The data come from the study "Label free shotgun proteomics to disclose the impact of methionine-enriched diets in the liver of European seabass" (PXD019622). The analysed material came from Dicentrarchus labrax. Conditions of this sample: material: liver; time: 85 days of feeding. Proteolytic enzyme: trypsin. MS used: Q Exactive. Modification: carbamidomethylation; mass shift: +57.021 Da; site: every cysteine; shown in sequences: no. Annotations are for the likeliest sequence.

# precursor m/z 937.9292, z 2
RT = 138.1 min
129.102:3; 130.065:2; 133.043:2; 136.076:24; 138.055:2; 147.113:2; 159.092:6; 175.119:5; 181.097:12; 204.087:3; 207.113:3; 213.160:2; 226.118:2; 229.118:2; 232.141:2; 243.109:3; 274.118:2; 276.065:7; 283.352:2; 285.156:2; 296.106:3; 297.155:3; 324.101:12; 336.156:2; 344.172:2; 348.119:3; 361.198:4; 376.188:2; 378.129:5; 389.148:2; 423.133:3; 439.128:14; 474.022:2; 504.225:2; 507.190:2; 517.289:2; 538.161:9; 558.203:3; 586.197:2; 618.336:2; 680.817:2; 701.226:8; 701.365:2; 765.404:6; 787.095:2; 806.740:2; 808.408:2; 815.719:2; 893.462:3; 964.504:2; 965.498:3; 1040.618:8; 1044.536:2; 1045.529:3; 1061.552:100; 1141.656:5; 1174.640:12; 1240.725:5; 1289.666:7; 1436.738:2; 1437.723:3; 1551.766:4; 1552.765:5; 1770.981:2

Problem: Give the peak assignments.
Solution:
175.119  y1 +R
361.198  y2 +W
517.289  y4 +GV
618.336  y5 +T
765.404  y6 +F
893.462  y7 +Q
964.504  y8 +A
1061.552  y9 +P
1174.640  y10 +I
1289.666  y11 +D
1436.738  y12 +F
1551.766  y13 +D
324.101  b2 +YC
439.128  b3 +D
586.197  b4 +F
701.226  b5 +D
344.172  y2-17
1044.536  y9-17
296.106  a2
558.203  a4
229.118  internal DI
276.065  internal CD
297.155  internal PAQ
376.188  internal FDI
378.129  internal DFD
423.133  internal CDF
538.161  internal CDFD
133.043  Imm-C(cam)
136.076  Imm-Y
159.092  Imm-W
1552.765  y13+i

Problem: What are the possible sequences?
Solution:
- YCDFDIPAQFTGVWR (near certain, 99%)

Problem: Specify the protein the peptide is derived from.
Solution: Chloride intracellular channel protein (clic2, A0A8C4E1F8), residues 202 to 216.

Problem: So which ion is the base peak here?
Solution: The ion y9 accounts for m/z 1061.552: the last 9 residues (PAQFTGVWR), charge 1+.